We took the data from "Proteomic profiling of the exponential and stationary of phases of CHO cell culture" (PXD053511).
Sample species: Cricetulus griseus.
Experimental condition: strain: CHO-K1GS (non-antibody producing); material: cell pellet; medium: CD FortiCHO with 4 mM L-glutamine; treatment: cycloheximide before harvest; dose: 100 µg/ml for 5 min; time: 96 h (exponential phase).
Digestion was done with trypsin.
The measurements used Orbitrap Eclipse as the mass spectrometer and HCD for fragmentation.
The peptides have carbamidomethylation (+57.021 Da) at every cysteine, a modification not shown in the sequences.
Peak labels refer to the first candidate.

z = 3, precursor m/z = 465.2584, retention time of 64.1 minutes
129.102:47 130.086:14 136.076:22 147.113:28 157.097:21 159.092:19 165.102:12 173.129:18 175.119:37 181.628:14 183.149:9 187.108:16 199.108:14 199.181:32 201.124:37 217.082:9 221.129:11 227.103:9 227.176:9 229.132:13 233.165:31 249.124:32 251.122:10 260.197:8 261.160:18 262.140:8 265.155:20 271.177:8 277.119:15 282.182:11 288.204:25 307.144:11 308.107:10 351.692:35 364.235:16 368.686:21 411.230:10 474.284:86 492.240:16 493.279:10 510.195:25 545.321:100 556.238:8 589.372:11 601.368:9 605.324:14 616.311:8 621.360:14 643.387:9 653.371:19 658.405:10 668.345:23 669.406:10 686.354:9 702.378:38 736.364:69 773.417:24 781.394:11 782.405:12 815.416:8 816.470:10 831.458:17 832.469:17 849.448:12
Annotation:
y4	545.321
y3	474.284
b6	736.364
y1	175.119
a2	199.181
y2	288.204
int HEQD	510.195
b6^2	368.686
imm W	159.092
b3	364.235
y3-NH3^2	229.132
b7	849.448
y5	658.405
b4	493.279
b2	227.176
y2-NH3	271.177
Peptide call: LIHEQDLAWLR - 0.99
PTMs: none
Matched intensity: 38%
Neutral mass: 1392.753 Da
Order not shown by the fragments: Q5-D6